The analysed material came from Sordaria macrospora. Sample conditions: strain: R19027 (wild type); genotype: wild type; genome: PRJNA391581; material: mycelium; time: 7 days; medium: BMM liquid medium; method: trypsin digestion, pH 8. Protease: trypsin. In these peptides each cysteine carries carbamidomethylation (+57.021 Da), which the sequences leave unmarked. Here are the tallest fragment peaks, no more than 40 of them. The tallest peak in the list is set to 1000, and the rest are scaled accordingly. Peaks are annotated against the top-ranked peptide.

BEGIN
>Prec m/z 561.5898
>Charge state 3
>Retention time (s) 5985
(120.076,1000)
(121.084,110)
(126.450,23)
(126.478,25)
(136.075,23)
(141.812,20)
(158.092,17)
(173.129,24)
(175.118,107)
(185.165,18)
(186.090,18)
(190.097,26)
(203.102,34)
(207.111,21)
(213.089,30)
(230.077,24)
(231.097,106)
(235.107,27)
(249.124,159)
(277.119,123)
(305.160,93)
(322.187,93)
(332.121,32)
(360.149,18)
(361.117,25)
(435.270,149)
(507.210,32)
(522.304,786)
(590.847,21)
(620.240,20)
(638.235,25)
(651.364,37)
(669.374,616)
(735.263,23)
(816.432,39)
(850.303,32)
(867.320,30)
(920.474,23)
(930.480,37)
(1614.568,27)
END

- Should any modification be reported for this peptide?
  None to report.

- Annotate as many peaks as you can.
  175.118 = y1 | 322.187 = y2 | 435.270 = y3 | 522.304 = y4 | 669.374 = y5 | 816.432 = y6 | 930.480 = y7 | 277.119 = b2 | 507.210 = b4 | 867.320 = b7 | 158.092 = y1-17 | 305.160 = y2-17 | 651.364 = y5-18 | 360.149 = b3-18 | 620.240 = b5-18 | 735.263 = b6-18 | 850.303 = b7-17 | 249.124 = a2 | 203.102 = int ET-28 | 207.111 = int FS-28 | 213.089 = int ET-18 | 230.077 = int DN | 231.097 = int ET | 235.107 = int FS | 361.117 = int MDN

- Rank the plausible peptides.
  FETEMDNFFSLFR
Match probability: 0.99

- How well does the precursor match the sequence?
  The calculated m/z is 561.5888, so the error is +1.7 ppm.